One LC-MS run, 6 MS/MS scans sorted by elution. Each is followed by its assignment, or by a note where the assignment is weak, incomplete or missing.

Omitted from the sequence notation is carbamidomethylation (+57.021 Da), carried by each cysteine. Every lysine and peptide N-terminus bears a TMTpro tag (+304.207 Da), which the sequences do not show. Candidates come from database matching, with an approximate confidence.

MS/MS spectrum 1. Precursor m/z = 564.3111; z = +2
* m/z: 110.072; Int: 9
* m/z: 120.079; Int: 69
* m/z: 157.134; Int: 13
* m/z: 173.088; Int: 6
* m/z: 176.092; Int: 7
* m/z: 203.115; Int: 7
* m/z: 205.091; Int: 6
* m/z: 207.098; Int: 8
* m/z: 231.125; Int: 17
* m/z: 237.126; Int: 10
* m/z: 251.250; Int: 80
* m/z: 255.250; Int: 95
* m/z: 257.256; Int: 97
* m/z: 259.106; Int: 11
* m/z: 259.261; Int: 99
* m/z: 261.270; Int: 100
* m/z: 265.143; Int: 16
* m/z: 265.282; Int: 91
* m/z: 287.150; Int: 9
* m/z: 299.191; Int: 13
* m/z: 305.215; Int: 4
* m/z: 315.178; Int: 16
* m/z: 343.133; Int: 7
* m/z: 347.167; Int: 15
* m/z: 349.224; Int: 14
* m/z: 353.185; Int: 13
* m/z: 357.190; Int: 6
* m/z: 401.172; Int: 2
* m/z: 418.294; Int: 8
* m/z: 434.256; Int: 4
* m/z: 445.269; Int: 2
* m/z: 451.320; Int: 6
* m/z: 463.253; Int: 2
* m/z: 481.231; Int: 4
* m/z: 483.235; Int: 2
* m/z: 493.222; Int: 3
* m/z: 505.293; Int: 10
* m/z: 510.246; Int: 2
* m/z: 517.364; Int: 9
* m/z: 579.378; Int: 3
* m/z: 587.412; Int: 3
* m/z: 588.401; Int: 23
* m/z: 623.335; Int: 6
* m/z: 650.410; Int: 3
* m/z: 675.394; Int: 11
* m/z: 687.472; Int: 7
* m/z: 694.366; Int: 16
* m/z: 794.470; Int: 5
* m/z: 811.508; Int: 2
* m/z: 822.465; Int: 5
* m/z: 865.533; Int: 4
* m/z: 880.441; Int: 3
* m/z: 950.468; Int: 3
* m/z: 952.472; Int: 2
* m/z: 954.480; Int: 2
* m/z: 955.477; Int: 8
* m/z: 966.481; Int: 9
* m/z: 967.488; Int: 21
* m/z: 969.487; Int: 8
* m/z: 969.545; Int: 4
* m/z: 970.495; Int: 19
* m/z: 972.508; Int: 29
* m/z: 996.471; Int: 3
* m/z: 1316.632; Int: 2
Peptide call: EALGFMR - fairly high
Bonds covered: 5 of 6; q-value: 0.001; Precursor neutral mass: 1126.608 Da
Fragment assignments:
* m/z: 110.072; Int: 9 <n/a>
* m/z: 120.079; Int: 69 <immonium F>
* m/z: 157.134; Int: 13 <n/a>
* m/z: 173.088; Int: 6 <n/a>
* m/z: 176.092; Int: 7 <n/a>
* m/z: 203.115; Int: 7 <n/a>
* m/z: 205.091; Int: 6 <n/a>
* m/z: 207.098; Int: 8 <n/a>
* m/z: 231.125; Int: 17 <n/a>
* m/z: 237.126; Int: 10 <n/a>
* m/z: 251.250; Int: 80 <n/a>
* m/z: 255.250; Int: 95 <n/a>
* m/z: 257.256; Int: 97 <n/a>
* m/z: 259.106; Int: 11 <n/a>
* m/z: 259.261; Int: 99 <n/a>
* m/z: 261.270; Int: 100 <n/a>
* m/z: 265.143; Int: 16 <n/a>
* m/z: 265.282; Int: 91 <n/a>
* m/z: 287.150; Int: 9 <n/a>
* m/z: 299.191; Int: 13 <n/a>
* m/z: 305.215; Int: 4 <cleaved tag>
* m/z: 315.178; Int: 16 <n/a>
* m/z: 343.133; Int: 7 <n/a>
* m/z: 347.167; Int: 15 <n/a>
* m/z: 349.224; Int: 14 <n/a>
* m/z: 353.185; Int: 13 <n/a>
* m/z: 357.190; Int: 6 <n/a>
* m/z: 401.172; Int: 2 <n/a>
* m/z: 418.294; Int: 8 <n/a>
* m/z: 434.256; Int: 4 <b1>
* m/z: 445.269; Int: 2 <n/a>
* m/z: 451.320; Int: 6 <n/a>
* m/z: 463.253; Int: 2 <n/a>
* m/z: 481.231; Int: 4 <n/a>
* m/z: 483.235; Int: 2 <n/a>
* m/z: 493.222; Int: 3 <y4-NH3>
* m/z: 505.293; Int: 10 <b2>
* m/z: 510.246; Int: 2 <y4>
* m/z: 517.364; Int: 9 <n/a>
* m/z: 579.378; Int: 3 <n/a>
* m/z: 587.412; Int: 3 <n/a>
* m/z: 588.401; Int: 23 <n/a>
* m/z: 623.335; Int: 6 <y5>
* m/z: 650.410; Int: 3 <n/a>
* m/z: 675.394; Int: 11 <b4>
* m/z: 687.472; Int: 7 <n/a>
* m/z: 694.366; Int: 16 <y6>
* m/z: 794.470; Int: 5 <a5>
* m/z: 811.508; Int: 2 <n/a>
* m/z: 822.465; Int: 5 <b5>
* m/z: 865.533; Int: 4 <n/a>
* m/z: 880.441; Int: 3 <n/a>
* m/z: 950.468; Int: 3 <n/a>
* m/z: 952.472; Int: 2 <n/a>
* m/z: 954.480; Int: 2 <n/a>
* m/z: 955.477; Int: 8 <n/a>
* m/z: 966.481; Int: 9 <n/a>
* m/z: 967.488; Int: 21 <n/a>
* m/z: 969.487; Int: 8 <n/a>
* m/z: 969.545; Int: 4 <n/a>
* m/z: 970.495; Int: 19 <n/a>
* m/z: 972.508; Int: 29 <n/a>
* m/z: 996.471; Int: 3 <n/a>
* m/z: 1316.632; Int: 2 <n/a>

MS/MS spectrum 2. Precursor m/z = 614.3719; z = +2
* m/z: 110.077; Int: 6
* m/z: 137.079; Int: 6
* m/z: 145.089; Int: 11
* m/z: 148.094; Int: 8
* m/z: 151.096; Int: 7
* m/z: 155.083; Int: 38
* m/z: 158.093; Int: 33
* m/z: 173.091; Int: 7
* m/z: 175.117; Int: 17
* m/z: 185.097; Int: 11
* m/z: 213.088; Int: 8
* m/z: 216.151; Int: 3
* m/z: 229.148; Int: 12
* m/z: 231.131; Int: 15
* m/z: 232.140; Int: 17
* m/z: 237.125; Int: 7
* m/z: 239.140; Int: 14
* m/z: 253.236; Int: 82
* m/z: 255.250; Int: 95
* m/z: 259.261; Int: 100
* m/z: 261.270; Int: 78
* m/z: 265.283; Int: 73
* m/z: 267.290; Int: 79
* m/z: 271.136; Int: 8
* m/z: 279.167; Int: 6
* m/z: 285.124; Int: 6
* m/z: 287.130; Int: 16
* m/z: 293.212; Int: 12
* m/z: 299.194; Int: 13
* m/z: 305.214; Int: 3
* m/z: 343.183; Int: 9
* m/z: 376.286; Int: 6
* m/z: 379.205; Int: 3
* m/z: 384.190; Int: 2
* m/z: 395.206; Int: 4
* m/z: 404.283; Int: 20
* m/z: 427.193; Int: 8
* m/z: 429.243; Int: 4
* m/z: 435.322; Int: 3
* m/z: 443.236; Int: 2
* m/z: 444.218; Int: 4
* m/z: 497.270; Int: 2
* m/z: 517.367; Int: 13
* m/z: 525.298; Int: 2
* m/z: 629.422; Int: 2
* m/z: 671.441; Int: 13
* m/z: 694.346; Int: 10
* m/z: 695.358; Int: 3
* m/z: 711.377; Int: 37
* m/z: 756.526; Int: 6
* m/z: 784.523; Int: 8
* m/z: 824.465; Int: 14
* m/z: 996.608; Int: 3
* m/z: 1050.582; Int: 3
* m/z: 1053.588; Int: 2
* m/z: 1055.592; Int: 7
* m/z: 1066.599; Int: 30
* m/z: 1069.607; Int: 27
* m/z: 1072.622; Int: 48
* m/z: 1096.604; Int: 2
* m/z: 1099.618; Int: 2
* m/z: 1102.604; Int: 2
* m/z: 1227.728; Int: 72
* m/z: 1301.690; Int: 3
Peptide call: VIPGLPDGR - high
Bonds covered: 6 of 8; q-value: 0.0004; Precursor neutral mass: 1226.729 Da
Fragment assignments:
* m/z: 110.077; Int: 6 <n/a>
* m/z: 137.079; Int: 6 <n/a>
* m/z: 145.089; Int: 11 <n/a>
* m/z: 148.094; Int: 8 <n/a>
* m/z: 151.096; Int: 7 <n/a>
* m/z: 155.083; Int: 38 <n/a>
* m/z: 158.093; Int: 33 <y1-NH3>
* m/z: 173.091; Int: 7 <n/a>
* m/z: 175.117; Int: 17 <y1>
* m/z: 185.097; Int: 11 <n/a>
* m/z: 213.088; Int: 8 <n/a>
* m/z: 216.151; Int: 3 <n/a>
* m/z: 229.148; Int: 12 <n/a>
* m/z: 231.131; Int: 15 <n/a>
* m/z: 232.140; Int: 17 <y2>
* m/z: 237.125; Int: 7 <n/a>
* m/z: 239.140; Int: 14 <n/a>
* m/z: 253.236; Int: 82 <n/a>
* m/z: 255.250; Int: 95 <n/a>
* m/z: 259.261; Int: 100 <n/a>
* m/z: 261.270; Int: 78 <n/a>
* m/z: 265.283; Int: 73 <n/a>
* m/z: 267.290; Int: 79 <n/a>
* m/z: 271.136; Int: 8 <n/a>
* m/z: 279.167; Int: 6 <n/a>
* m/z: 285.124; Int: 6 <n/a>
* m/z: 287.130; Int: 16 <n/a>
* m/z: 293.212; Int: 12 <n/a>
* m/z: 299.194; Int: 13 <n/a>
* m/z: 305.214; Int: 3 <cleaved tag>
* m/z: 343.183; Int: 9 <n/a>
* m/z: 376.286; Int: 6 <a1>
* m/z: 379.205; Int: 3 <n/a>
* m/z: 384.190; Int: 2 <n/a>
* m/z: 395.206; Int: 4 <n/a>
* m/z: 404.283; Int: 20 <b1>
* m/z: 427.193; Int: 8 <y4-NH3>
* m/z: 429.243; Int: 4 <n/a>
* m/z: 435.322; Int: 3 <n/a>
* m/z: 443.236; Int: 2 <n/a>
* m/z: 444.218; Int: 4 <y4>
* m/z: 497.270; Int: 2 <n/a>
* m/z: 517.367; Int: 13 <b2>
* m/z: 525.298; Int: 2 <n/a>
* m/z: 629.422; Int: 2 <n/a>
* m/z: 671.441; Int: 13 <b4>
* m/z: 694.346; Int: 10 <y7-NH3>
* m/z: 695.358; Int: 3 <n/a>
* m/z: 711.377; Int: 37 <y7>
* m/z: 756.526; Int: 6 <a5>
* m/z: 784.523; Int: 8 <b5>
* m/z: 824.465; Int: 14 <y8>
* m/z: 996.608; Int: 3 <b7>
* m/z: 1050.582; Int: 3 <n/a>
* m/z: 1053.588; Int: 2 <n/a>
* m/z: 1055.592; Int: 7 <n/a>
* m/z: 1066.599; Int: 30 <n/a>
* m/z: 1069.607; Int: 27 <n/a>
* m/z: 1072.622; Int: 48 <n/a>
* m/z: 1096.604; Int: 2 <n/a>
* m/z: 1099.618; Int: 2 <n/a>
* m/z: 1102.604; Int: 2 <n/a>
* m/z: 1227.728; Int: 72 <n/a>
* m/z: 1301.690; Int: 3 <n/a>

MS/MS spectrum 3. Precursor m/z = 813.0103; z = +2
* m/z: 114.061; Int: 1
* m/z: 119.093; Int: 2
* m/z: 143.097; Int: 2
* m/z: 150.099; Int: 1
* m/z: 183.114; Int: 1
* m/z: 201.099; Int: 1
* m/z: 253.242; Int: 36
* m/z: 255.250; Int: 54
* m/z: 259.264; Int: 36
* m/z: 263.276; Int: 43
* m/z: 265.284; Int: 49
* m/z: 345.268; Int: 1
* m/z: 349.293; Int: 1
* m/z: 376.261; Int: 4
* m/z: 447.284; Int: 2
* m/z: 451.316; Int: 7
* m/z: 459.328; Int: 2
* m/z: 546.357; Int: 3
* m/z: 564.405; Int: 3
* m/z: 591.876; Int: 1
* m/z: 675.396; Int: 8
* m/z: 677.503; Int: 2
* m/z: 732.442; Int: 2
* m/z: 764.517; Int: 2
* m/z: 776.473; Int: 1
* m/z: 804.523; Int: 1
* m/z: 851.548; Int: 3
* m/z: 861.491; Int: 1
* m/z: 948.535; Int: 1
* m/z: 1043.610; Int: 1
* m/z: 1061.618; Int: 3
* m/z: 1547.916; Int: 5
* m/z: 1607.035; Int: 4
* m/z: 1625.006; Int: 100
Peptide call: AAVEVSSIIK - fairly high
Bonds covered: 8 of 9; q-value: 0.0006; Precursor neutral mass: 1624.006 Da
Fragment assignments:
* m/z: 114.061; Int: 1 <n/a>
* m/z: 119.093; Int: 2 <n/a>
* m/z: 143.097; Int: 2 <n/a>
* m/z: 150.099; Int: 1 <n/a>
* m/z: 183.114; Int: 1 <n/a>
* m/z: 201.099; Int: 1 <n/a>
* m/z: 253.242; Int: 36 <n/a>
* m/z: 255.250; Int: 54 <n/a>
* m/z: 259.264; Int: 36 <n/a>
* m/z: 263.276; Int: 43 <n/a>
* m/z: 265.284; Int: 49 <n/a>
* m/z: 345.268; Int: 1 <n/a>
* m/z: 349.293; Int: 1 <n/a>
* m/z: 376.261; Int: 4 <n/a>
* m/z: 447.284; Int: 2 <b2>
* m/z: 451.316; Int: 7 <y1>
* m/z: 459.328; Int: 2 <n/a>
* m/z: 546.357; Int: 3 <b3>
* m/z: 564.405; Int: 3 <y2>
* m/z: 591.876; Int: 1 <n/a>
* m/z: 675.396; Int: 8 <b4>
* m/z: 677.503; Int: 2 <n/a>
* m/z: 732.442; Int: 2 <n/a>
* m/z: 764.517; Int: 2 <y4>
* m/z: 776.473; Int: 1 <n/a>
* m/z: 804.523; Int: 1 <n/a>
* m/z: 851.548; Int: 3 <y5>
* m/z: 861.491; Int: 1 <b6>
* m/z: 948.535; Int: 1 <b7>
* m/z: 1043.610; Int: 1 <b8-H2O>
* m/z: 1061.618; Int: 3 <b8>
* m/z: 1547.916; Int: 5 <n/a>
* m/z: 1607.035; Int: 4 <n/a>
* m/z: 1625.006; Int: 100 <p>

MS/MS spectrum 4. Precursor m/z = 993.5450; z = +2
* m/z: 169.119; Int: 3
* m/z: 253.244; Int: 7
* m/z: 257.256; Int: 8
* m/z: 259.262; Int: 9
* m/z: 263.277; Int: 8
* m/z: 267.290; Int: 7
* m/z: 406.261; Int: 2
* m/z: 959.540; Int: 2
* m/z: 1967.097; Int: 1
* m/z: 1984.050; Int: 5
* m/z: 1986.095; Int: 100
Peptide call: TPVEEVPAAIAPFQGR - low
Precursor neutral mass: 1985.075 Da
Fragment assignments:
* m/z: 169.119; Int: 3 <n/a>
* m/z: 253.244; Int: 7 <n/a>
* m/z: 257.256; Int: 8 <n/a>
* m/z: 259.262; Int: 9 <n/a>
* m/z: 263.277; Int: 8 <n/a>
* m/z: 267.290; Int: 7 <n/a>
* m/z: 406.261; Int: 2 <b1>
* m/z: 959.540; Int: 2 <b6>
* m/z: 1967.097; Int: 1 <n/a>
* m/z: 1984.050; Int: 5 <n/a>
* m/z: 1986.095; Int: 100 <p>

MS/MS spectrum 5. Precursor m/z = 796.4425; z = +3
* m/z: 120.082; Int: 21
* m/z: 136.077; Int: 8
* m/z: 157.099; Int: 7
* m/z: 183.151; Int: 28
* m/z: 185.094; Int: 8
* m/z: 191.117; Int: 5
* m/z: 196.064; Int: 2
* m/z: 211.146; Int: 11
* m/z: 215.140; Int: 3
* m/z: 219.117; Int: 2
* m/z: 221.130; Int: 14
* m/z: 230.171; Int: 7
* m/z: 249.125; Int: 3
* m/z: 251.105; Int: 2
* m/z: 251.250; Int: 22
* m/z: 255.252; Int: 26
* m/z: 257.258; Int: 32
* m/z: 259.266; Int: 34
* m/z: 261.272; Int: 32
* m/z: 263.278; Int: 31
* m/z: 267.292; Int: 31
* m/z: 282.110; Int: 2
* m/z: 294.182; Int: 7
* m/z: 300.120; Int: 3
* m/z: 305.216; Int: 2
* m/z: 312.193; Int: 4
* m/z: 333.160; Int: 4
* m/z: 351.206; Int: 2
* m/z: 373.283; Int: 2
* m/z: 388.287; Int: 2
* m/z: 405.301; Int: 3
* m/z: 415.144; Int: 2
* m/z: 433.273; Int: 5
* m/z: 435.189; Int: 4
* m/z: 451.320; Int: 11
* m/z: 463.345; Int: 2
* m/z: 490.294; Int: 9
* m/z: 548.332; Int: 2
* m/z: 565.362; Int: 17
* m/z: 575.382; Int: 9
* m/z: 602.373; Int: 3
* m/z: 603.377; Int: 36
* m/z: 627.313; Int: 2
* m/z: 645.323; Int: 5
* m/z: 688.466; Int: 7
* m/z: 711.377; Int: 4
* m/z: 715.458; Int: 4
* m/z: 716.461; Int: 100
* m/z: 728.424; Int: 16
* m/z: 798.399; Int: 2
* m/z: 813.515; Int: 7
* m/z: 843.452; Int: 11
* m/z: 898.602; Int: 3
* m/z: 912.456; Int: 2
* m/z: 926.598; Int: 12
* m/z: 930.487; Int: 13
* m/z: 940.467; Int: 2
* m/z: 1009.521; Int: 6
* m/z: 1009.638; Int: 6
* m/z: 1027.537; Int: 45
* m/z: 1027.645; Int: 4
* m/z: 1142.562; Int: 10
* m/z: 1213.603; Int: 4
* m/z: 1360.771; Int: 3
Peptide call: QGLLPLTFADPSDYNK - high
Bonds covered: 15 of 15; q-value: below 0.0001; Precursor neutral mass: 2386.306 Da
Fragment assignments:
* m/z: 120.082; Int: 21 <immonium F>
* m/z: 136.077; Int: 8 <immonium Y>
* m/z: 157.099; Int: 7 <n/a>
* m/z: 183.151; Int: 28 <internal LP-CO>
* m/z: 185.094; Int: 8 <n/a>
* m/z: 191.117; Int: 5 <n/a>
* m/z: 196.064; Int: 2 <n/a>
* m/z: 211.146; Int: 11 <internal LP>
* m/z: 215.140; Int: 3 <internal LT>
* m/z: 219.117; Int: 2 <n/a>
* m/z: 221.130; Int: 14 <internal TF-CO>
* m/z: 230.171; Int: 7 <n/a>
* m/z: 249.125; Int: 3 <internal TF>
* m/z: 251.105; Int: 2 <n/a>
* m/z: 251.250; Int: 22 <n/a>
* m/z: 255.252; Int: 26 <n/a>
* m/z: 257.258; Int: 32 <n/a>
* m/z: 259.266; Int: 34 <n/a>
* m/z: 261.272; Int: 32 <n/a>
* m/z: 263.278; Int: 31 <n/a>
* m/z: 267.292; Int: 31 <n/a>
* m/z: 282.110; Int: 2 <internal DPS-H2O>
* m/z: 294.182; Int: 7 <internal PLT-H2O>
* m/z: 300.120; Int: 3 <internal DPS>
* m/z: 305.216; Int: 2 <cleaved tag>
* m/z: 312.193; Int: 4 <internal PLT>
* m/z: 333.160; Int: 4 <n/a>
* m/z: 351.206; Int: 2 <n/a>
* m/z: 373.283; Int: 2 <n/a>
* m/z: 388.287; Int: 2 <n/a>
* m/z: 405.301; Int: 3 <n/a>
* m/z: 415.144; Int: 2 <internal DPSD>
* m/z: 433.273; Int: 5 <b1>
* m/z: 435.189; Int: 4 <internal TFAD>
* m/z: 451.320; Int: 11 <y1>
* m/z: 463.345; Int: 2 <n/a>
* m/z: 490.294; Int: 9 <b2>
* m/z: 548.332; Int: 2 <y2-NH3>
* m/z: 565.362; Int: 17 <y2>
* m/z: 575.382; Int: 9 <a3>
* m/z: 602.373; Int: 3 <n/a>
* m/z: 603.377; Int: 36 <b3>
* m/z: 627.313; Int: 2 <n/a>
* m/z: 645.323; Int: 5 <internal PLTFAD>
* m/z: 688.466; Int: 7 <a4>
* m/z: 711.377; Int: 4 <n/a>
* m/z: 715.458; Int: 4 <n/a>
* m/z: 716.461; Int: 100 <b4>
* m/z: 728.424; Int: 16 <y3>
* m/z: 798.399; Int: 2 <n/a>
* m/z: 813.515; Int: 7 <b5>
* m/z: 843.452; Int: 11 <y4>
* m/z: 898.602; Int: 3 <a6>
* m/z: 912.456; Int: 2 <n/a>
* m/z: 926.598; Int: 12 <b6>
* m/z: 930.487; Int: 13 <y5>
* m/z: 940.467; Int: 2 <n/a>
* m/z: 1009.521; Int: 6 <y6-H2O>
* m/z: 1009.638; Int: 6 <b7-H2O>
* m/z: 1027.537; Int: 45 <y6>
* m/z: 1027.645; Int: 4 <b7>
* m/z: 1142.562; Int: 10 <y7>
* m/z: 1213.603; Int: 4 <y8>
* m/z: 1360.771; Int: 3 <b10>

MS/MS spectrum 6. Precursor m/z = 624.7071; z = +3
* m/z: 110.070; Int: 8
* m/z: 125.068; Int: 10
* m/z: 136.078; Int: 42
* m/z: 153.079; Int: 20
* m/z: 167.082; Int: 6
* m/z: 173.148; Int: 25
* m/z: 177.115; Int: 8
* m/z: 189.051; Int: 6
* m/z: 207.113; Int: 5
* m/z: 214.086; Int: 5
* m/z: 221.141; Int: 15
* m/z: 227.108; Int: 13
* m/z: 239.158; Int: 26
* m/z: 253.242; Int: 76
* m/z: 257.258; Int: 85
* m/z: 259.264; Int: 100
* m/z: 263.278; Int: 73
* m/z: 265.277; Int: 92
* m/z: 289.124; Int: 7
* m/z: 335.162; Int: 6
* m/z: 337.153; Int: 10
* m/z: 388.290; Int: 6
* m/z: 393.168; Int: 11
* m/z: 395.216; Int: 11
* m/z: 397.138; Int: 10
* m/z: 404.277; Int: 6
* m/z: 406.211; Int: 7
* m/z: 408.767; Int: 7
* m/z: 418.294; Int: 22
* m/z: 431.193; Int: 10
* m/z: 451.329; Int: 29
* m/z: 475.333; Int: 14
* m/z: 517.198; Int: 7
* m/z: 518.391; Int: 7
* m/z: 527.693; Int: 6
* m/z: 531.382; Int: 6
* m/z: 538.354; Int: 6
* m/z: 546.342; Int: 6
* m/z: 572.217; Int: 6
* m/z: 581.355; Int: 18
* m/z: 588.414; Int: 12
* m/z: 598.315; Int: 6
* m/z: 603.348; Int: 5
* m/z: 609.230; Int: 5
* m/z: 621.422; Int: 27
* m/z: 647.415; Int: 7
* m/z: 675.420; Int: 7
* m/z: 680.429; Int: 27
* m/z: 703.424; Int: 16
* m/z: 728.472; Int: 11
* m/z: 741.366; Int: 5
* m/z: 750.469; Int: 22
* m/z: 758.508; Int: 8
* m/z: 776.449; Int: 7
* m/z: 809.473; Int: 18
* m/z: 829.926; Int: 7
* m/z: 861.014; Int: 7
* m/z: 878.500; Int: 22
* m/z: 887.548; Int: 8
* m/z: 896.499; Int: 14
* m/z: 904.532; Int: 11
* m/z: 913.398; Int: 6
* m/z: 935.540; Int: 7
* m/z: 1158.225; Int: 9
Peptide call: IYVESILEGIK - fairly high
Bonds covered: 7 of 10; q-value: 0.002; Precursor neutral mass: 1871.099 Da
Fragment assignments:
* m/z: 110.070; Int: 8 <n/a>
* m/z: 125.068; Int: 10 <n/a>
* m/z: 136.078; Int: 42 <immonium Y>
* m/z: 153.079; Int: 20 <n/a>
* m/z: 167.082; Int: 6 <n/a>
* m/z: 173.148; Int: 25 <n/a>
* m/z: 177.115; Int: 8 <n/a>
* m/z: 189.051; Int: 6 <n/a>
* m/z: 207.113; Int: 5 <n/a>
* m/z: 214.086; Int: 5 <n/a>
* m/z: 221.141; Int: 15 <n/a>
* m/z: 227.108; Int: 13 <n/a>
* m/z: 239.158; Int: 26 <n/a>
* m/z: 253.242; Int: 76 <n/a>
* m/z: 257.258; Int: 85 <n/a>
* m/z: 259.264; Int: 100 <n/a>
* m/z: 263.278; Int: 73 <n/a>
* m/z: 265.277; Int: 92 <n/a>
* m/z: 289.124; Int: 7 <n/a>
* m/z: 335.162; Int: 6 <n/a>
* m/z: 337.153; Int: 10 <n/a>
* m/z: 388.290; Int: 6 <n/a>
* m/z: 393.168; Int: 11 <n/a>
* m/z: 395.216; Int: 11 <n/a>
* m/z: 397.138; Int: 10 <n/a>
* m/z: 404.277; Int: 6 <n/a>
* m/z: 406.211; Int: 7 <n/a>
* m/z: 408.767; Int: 7 <n/a>
* m/z: 418.294; Int: 22 <b1>
* m/z: 431.193; Int: 10 <n/a>
* m/z: 451.329; Int: 29 <n/a>
* m/z: 475.333; Int: 14 <n/a>
* m/z: 517.198; Int: 7 <n/a>
* m/z: 518.391; Int: 7 <n/a>
* m/z: 527.693; Int: 6 <n/a>
* m/z: 531.382; Int: 6 <n/a>
* m/z: 538.354; Int: 6 <n/a>
* m/z: 546.342; Int: 6 <n/a>
* m/z: 572.217; Int: 6 <n/a>
* m/z: 581.355; Int: 18 <b2>
* m/z: 588.414; Int: 12 <n/a>
* m/z: 598.315; Int: 6 <n/a>
* m/z: 603.348; Int: 5 <n/a>
* m/z: 609.230; Int: 5 <n/a>
* m/z: 621.422; Int: 27 <y3>
* m/z: 647.415; Int: 7 <n/a>
* m/z: 675.420; Int: 7 <n/a>
* m/z: 680.429; Int: 27 <b3>
* m/z: 703.424; Int: 16 <n/a>
* m/z: 728.472; Int: 11 <n/a>
* m/z: 741.366; Int: 5 <n/a>
* m/z: 750.469; Int: 22 <y4>
* m/z: 758.508; Int: 8 <n/a>
* m/z: 776.449; Int: 7 <n/a>
* m/z: 809.473; Int: 18 <b4>
* m/z: 829.926; Int: 7 <n/a>
* m/z: 861.014; Int: 7 <n/a>
* m/z: 878.500; Int: 22 <b5-H2O>
* m/z: 887.548; Int: 8 <n/a>
* m/z: 896.499; Int: 14 <b5>
* m/z: 904.532; Int: 11 <n/a>
* m/z: 913.398; Int: 6 <n/a>
* m/z: 935.540; Int: 7 <n/a>
* m/z: 1158.225; Int: 9 <n/a>

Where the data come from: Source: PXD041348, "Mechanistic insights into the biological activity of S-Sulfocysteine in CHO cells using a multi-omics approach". Sample origin: Cricetulus griseus. The sample: run type: fraction series; strain: CHO-K1 GS; material: cells; extract: tryptic peptides, high pH reversed-phase fraction; fraction: fraction 3. enzyme=trypsin. Note that the instrument was timsTOF Pro.